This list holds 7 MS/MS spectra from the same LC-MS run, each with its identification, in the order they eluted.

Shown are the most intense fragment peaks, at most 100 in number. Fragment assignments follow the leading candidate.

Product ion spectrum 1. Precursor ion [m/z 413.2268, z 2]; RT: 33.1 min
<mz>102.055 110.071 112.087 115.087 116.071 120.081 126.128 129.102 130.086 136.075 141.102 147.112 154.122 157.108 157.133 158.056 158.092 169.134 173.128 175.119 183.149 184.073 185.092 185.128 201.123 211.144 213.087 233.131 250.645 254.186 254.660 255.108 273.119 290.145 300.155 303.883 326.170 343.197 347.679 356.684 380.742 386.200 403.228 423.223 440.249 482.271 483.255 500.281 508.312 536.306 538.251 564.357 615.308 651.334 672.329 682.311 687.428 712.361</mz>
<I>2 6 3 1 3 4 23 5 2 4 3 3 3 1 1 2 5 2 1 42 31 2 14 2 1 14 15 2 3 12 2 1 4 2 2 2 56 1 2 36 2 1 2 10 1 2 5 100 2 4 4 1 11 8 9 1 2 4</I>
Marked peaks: 112.087 (imm R-17), 157.108 (y1-18), 158.092 (y1-17), 175.119 (y1), 183.149 (a2), 185.092 (internal-PD-28), 211.144 (b2), 213.087 (internal-PD), 250.645 (y4(2+)), 273.119 (y2-17), 290.145 (y2), 326.170 (b3), 347.679 (y6-18(2+)), 356.684 (y6(2+)), 386.200 (y3-17), 403.228 (y3), 423.223 (b4), 482.271 (y4-18), 483.255 (y4-17), 500.281 (y4), 508.312 (a5), 536.306 (b5), 538.251 (internal-PDPLD), 615.308 (y5), 651.334 (b6), 712.361 (y6)
Rank 1: IPDPLDR
P(correct): 0.99
Other candidates: none

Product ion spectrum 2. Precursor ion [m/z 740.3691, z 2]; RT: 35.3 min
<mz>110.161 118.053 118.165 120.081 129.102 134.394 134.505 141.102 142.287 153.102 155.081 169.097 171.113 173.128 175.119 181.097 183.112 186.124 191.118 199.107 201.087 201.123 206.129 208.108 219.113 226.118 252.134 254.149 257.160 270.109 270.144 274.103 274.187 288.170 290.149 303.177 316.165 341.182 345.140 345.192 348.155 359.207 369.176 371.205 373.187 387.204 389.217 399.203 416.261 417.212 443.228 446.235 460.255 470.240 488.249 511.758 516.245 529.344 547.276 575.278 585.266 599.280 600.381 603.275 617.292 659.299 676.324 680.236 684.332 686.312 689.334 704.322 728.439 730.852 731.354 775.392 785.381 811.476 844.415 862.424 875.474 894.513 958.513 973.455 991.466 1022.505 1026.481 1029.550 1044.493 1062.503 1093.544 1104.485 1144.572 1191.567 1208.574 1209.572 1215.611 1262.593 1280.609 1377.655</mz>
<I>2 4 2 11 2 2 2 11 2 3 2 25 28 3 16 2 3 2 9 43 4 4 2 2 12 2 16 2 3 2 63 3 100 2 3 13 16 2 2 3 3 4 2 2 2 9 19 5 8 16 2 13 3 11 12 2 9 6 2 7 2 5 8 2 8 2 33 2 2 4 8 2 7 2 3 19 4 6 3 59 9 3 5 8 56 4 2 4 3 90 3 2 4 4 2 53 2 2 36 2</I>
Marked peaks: 173.128 (a2), 175.119 (y1), 183.112 (b2-18), 201.123 (b2), 254.149 (b3-18), 303.177 (y3), 369.176 (b4-18), 416.261 (y4), 511.758 (y9(2+)), 529.344 (y5), 547.276 (y10(2+)), 600.381 (y6), 728.439 (y7), 731.354 (p-18(2+)), 811.476 (y8-64), 875.474 (y8), 958.513 (y9-64), 1022.505 (y9), 1029.550 (y10-64), 1093.544 (y10), 1144.572 (y11-64), 1208.574 (y11), 1215.611 (y12-64), 1262.593 (y12-17)
Rank 1: ISADAM[+15.9949]M[+15.9949]QALLGAR
P(correct): 0.90
Other candidates: none
Likely interfering peptide: TPAFAESVTEGDVR (2+, m/z 739.86): 199.107 (b2), 270.144 (b3), 274.187 (y2), 417.212 (b4), 446.235 (y4), 488.249 (b5), 575.278 (y5), 617.292 (b6), 676.324 (y6), 704.322 (b7), 775.392 (y7), 862.424 (y8), 991.466 (y9), 1062.503 (y10), 1209.572 (y11), 1280.609 (y12), 1377.655 (y13)

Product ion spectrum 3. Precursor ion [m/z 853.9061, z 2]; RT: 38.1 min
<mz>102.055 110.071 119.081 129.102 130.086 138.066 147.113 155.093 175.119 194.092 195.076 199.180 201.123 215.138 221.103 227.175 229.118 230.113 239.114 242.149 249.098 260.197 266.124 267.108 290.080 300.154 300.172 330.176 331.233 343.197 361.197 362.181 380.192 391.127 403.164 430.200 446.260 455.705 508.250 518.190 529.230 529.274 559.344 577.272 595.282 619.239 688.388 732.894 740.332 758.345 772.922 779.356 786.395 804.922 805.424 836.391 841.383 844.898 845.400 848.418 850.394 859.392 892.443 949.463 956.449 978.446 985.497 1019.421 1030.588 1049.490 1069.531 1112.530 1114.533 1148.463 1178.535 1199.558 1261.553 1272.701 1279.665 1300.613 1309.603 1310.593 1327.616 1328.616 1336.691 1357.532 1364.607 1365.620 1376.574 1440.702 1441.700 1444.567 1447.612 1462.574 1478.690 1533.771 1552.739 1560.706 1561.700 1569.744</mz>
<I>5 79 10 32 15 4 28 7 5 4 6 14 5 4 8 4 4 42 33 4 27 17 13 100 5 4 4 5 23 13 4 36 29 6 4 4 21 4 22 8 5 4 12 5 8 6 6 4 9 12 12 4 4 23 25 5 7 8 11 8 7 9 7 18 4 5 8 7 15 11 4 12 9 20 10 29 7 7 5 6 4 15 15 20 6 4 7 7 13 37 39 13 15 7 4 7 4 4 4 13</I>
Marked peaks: 102.055 (imm E), 129.102 (y1-18), 130.086 (y1-17), 147.113 (y1), 230.113 (b2), 260.197 (y2), 343.197 (b3), 529.274 (b4), 779.356 (y6), 786.395 (y7-64), 844.898 (p-18(2+)), 845.400 (p-17(2+)), 850.394 (y7), 978.446 (y8), 985.497 (y9-64), 1049.490 (y9), 1114.533 (y10-64), 1178.535 (y10), 1300.613 (y11-64), 1364.607 (y11), 1365.620 (y11 M+1), 1447.612 (b12), 1560.706 (b13), 1561.700 (b13 M+1)
Rank 1: TQLWEAQAEM[+15.9949]ENIK
P(correct): 0.99
Other candidates: none

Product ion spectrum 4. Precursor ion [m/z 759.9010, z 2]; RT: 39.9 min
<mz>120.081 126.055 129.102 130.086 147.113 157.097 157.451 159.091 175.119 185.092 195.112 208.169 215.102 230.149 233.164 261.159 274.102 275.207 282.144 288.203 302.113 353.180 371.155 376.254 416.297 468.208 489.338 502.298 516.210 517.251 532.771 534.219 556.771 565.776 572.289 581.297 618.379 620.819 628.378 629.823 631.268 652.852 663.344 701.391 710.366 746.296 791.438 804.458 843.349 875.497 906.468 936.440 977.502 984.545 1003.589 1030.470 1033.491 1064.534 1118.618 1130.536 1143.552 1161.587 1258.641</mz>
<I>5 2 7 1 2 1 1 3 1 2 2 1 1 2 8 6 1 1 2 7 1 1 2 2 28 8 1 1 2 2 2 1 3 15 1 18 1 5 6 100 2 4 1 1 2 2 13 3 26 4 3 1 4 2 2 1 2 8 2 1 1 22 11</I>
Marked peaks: 129.102 (y1-18), 130.086 (y1-17), 147.113 (y1), 159.091 (imm W), 215.102 (b2), 275.207 (y2), 376.254 (y3), 489.338 (y4), 502.298 (y8(2+)), 516.210 (b4), 618.379 (y5), 652.852 (y10(2+)), 710.366 (y11(2+)), 804.458 (y6), 875.497 (y7), 1003.589 (y8), 1030.470 (b8), 1118.618 (y9), 1143.552 (b9)
Rank 1: VDWDKAWEITKK
P(correct): 0.90
Other candidates: none
Likely interfering peptide: LFPPSADYPDLRK (2+, m/z 759.90): 261.159 (b2), 416.297 (y3), 628.378 (y5), 791.438 (y6), 906.468 (y7), 977.502 (y8), 1064.534 (y9), 1161.587 (y10), 1258.641 (y11)

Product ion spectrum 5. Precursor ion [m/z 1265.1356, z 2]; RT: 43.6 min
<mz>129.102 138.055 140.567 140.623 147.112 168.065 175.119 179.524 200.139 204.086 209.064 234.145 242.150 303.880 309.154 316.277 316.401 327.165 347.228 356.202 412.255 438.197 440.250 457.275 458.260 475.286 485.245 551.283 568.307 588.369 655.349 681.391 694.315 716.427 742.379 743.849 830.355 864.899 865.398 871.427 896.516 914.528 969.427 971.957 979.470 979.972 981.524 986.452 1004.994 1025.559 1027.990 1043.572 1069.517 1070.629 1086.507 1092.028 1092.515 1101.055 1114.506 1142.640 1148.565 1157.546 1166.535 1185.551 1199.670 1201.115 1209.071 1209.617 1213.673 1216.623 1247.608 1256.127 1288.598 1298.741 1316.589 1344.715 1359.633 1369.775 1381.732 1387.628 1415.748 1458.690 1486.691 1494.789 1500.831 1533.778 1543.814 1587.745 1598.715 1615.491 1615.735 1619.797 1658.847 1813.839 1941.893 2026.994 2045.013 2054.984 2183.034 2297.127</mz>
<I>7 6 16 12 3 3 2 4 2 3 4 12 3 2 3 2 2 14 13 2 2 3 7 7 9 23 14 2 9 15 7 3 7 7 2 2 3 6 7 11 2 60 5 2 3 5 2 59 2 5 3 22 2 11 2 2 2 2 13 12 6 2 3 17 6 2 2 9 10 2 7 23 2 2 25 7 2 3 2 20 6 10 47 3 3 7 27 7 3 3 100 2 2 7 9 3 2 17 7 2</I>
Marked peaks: 129.102 (y1-18), 147.112 (y1), 234.145 (y2), 242.150 (internal-QI), 309.154 (internal-PTQ-18), 327.165 (internal-PTQ), 347.228 (y3), 356.202 (b3), 440.250 (internal-PTQI), 457.275 (y4-18), 458.260 (y4-17), 475.286 (y4), 485.245 (b4), 568.307 (internal-PTQIQ), 588.369 (y5), 655.349 (b6), 681.391 (internal-PTQIQL), 694.315 (b14(2+)), 716.427 (y6), 742.379 (b7), 743.849 (b15(2+)), 871.427 (b8), 896.516 (y8-18), 914.528 (y8), 969.427 (b9-17), 986.452 (b9), 1025.559 (y9-18), 1027.990 (b20(2+)), 1043.572 (y9), 1092.028 (b21(2+)), 1114.506 (b11), 1142.640 (y10), 1148.565 (b22(2+)), 1157.546 (a12), 1185.551 (b12), 1213.673 (y11), 1256.127 (p-18(2+)), 1288.598 (a13), 1316.589 (b13), 1344.715 (y12), 1359.633 (a14), 1387.628 (b14), 1415.748 (y13), 1458.690 (a15), 1486.691 (b15), 1543.814 (y15), 1587.745 (a16), 1598.715 (b16-17), 1615.735 (b16), 1658.847 (y16), 1813.839 (b18), 1941.893 (b19), 2026.994 (y20-18), 2045.013 (y20), 2054.984 (b20), 2183.034 (b21)
Rank 1: RQAEGLSEDGAAMAVEPTQIQLSK
P(correct): 0.99
Other candidates: none

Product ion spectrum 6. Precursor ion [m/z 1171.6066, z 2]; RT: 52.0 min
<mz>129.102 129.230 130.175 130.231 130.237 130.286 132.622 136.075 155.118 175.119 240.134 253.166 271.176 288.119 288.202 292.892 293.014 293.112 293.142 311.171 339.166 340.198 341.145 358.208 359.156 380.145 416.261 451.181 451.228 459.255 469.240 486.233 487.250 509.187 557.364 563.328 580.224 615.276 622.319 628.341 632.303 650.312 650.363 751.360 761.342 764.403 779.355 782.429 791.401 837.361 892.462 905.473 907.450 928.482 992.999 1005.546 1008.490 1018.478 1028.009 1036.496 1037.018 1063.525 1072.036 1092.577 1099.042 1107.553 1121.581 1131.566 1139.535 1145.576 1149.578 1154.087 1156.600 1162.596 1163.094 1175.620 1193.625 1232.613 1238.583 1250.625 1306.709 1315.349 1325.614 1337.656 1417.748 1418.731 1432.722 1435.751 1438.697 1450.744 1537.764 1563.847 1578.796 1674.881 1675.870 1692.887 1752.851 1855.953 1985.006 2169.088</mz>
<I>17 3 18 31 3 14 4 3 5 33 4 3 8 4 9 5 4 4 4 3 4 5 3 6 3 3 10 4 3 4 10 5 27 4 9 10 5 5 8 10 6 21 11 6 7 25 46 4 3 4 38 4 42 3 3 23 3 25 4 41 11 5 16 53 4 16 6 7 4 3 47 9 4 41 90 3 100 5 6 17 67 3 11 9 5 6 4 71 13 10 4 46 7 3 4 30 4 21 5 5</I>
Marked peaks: 136.075 (imm Y), 175.119 (y1), 253.166 (b3-18), 271.176 (b3), 288.119 (internal-ASE), 288.202 (y2), 293.112 (internal-EY), 340.198 (b4-18), 358.208 (b4), 359.156 (internal-AASE), 380.145 (internal-SEY), 416.261 (y3), 451.181 (internal-ASEY), 459.255 (a5), 469.240 (b5-18), 487.250 (b5), 509.187 (internal-SEYE), 563.328 (y4), 622.319 (a6), 632.303 (b6-18), 650.312 (b6), 650.363 (y5), 751.360 (a7), 761.342 (b7-18), 764.403 (y6), 779.355 (b7), 782.429 (y13(2+)), 892.462 (y7), 907.450 (b8), 928.482 (y15(2+)), 992.999 (y16(2+)), 1005.546 (y8), 1018.478 (b9-18), 1028.009 (b18(2+)), 1036.496 (b9), 1063.525 (y18-17(2+)), 1072.036 (y18(2+)), 1092.577 (y9), 1099.042 (y19-17(2+)), 1107.553 (y19(2+)), 1121.581 (a10), 1131.566 (b10-18), 1149.578 (b10), 1162.596 (p-18(2+)), 1163.094 (p-17(2+)), 1175.620 (y10-18), 1193.625 (y10), 1232.613 (b11-18), 1250.625 (b11), 1306.709 (y11), 1337.656 (b12), 1417.748 (y12-18), 1418.731 (y12-17), 1432.722 (b13-18), 1435.751 (y12), 1450.744 (b13), 1563.847 (y13), 1578.796 (b14), 1674.881 (y14-18), 1675.870 (y14-17), 1692.887 (y14), 1855.953 (y15), 1985.006 (y16)
Rank 1: KAASEYEKEITSLQNSFQLR
P(correct): 0.99
Other candidates: none

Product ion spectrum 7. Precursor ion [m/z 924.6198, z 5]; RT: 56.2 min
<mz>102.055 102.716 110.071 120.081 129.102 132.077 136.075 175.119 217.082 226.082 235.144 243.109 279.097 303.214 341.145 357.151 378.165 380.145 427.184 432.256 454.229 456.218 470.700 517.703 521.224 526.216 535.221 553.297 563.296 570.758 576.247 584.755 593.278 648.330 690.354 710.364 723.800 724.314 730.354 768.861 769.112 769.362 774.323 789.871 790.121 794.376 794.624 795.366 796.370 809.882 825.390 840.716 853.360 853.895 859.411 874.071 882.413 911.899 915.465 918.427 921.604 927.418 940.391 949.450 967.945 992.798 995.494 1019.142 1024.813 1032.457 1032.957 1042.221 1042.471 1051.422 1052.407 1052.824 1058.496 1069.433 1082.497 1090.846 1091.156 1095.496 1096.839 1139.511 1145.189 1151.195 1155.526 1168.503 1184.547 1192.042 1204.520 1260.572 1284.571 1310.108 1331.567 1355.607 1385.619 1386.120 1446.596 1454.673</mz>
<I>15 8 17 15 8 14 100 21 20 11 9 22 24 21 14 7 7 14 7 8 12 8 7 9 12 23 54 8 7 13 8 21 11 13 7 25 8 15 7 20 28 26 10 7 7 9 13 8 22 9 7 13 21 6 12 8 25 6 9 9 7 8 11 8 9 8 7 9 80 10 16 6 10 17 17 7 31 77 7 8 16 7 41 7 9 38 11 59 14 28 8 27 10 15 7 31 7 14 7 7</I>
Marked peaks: 102.055 (imm E), 110.071 (imm H), 120.081 (imm F), 136.075 (imm Y), 175.119 (y1), 217.082 (internal-ES), 226.082 (b2-17), 243.109 (b2), 279.097 (internal-YD), 303.214 (y2), 341.145 (internal-PEN), 357.151 (b3), 378.165 (internal-VYD), 380.145 (internal-YDT), 427.184 (b7(2+)), 432.256 (y3), 454.229 (internal-PENI), 456.218 (b4), 470.700 (b8(2+)), 526.216 (b9-18(2+)), 535.221 (b9(2+)), 553.297 (internal-PENIV), 563.296 (y4), 576.247 (b5-17), 584.755 (b10(2+)), 593.278 (b5), 690.354 (internal-PENIVH), 710.364 (y5), 723.800 (b12(2+)), 724.314 (b6), 774.323 (b13(2+)), 796.370 (y13(2+)), 825.390 (y6), 840.716 (y22(3+)), 853.360 (b7), 882.413 (y7), 927.418 (y15(2+)), 940.391 (b8), 949.450 (y25(3+)), 995.494 (y8), 1024.813 (y27(3+)), 1051.422 (b9-18), 1052.407 (b9-17), 1058.496 (y28(3+)), 1069.433 (b9), 1082.497 (y18-18(2+)), 1096.839 (y29(3+)), 1151.195 (y30(3+)), 1155.526 (y9), 1168.503 (b10), 1192.042 (y21(2+)), 1260.572 (y22(2+)), 1284.571 (y10), 1310.108 (y23(2+)), 1331.567 (b11), 1355.607 (y11), 1446.596 (b12), 1454.673 (y12)
Rank 1: NQNVHMESEVYDTPENIVHGSGSQLFDHVAEC[+57.0215]LGDFMEKR
P(correct): 0.99
Other candidates: none

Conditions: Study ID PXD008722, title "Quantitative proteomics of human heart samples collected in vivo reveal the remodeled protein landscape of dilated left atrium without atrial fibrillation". Origin (species): Homo sapiens. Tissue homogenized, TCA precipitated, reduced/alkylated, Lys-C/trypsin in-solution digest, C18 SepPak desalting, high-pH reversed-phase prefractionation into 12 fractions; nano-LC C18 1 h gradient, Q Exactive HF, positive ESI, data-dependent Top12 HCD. Recorded for this sample: material: right atrium biopsy; clinical group: mitral valve regurgitation; fraction: 3. The peptides come from proteins digested with trypsin. Fragmented by HCD.